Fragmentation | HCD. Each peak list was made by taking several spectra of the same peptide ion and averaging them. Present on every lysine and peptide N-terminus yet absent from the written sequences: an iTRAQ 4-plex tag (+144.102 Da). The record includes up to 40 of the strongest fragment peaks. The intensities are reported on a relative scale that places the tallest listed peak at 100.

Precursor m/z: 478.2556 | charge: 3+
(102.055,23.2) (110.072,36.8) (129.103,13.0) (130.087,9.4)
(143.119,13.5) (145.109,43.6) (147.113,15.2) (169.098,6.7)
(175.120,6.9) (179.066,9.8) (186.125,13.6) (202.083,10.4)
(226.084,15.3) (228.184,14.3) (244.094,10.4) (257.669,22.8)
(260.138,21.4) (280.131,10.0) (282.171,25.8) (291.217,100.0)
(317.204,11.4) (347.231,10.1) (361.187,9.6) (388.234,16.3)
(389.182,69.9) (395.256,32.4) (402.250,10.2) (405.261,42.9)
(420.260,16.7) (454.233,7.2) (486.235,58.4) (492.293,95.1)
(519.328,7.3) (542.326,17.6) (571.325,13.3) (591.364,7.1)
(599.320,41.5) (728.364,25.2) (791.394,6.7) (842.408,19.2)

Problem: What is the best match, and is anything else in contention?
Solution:
#1 DEPLENVSNK: 99%

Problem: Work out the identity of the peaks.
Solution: immonium E 102.055; whole tag 145.109; internal SN 202.083; internal EN-18 226.084; internal EN 244.094; b1 260.138; y1 291.217; a2 361.187; y2-17 388.234; b2 389.182; y2 405.261; internal PLEN 454.233; b3 486.235; y3 492.293; a4 571.325; y4 591.364; b4 599.320; b5 728.364; b6 842.408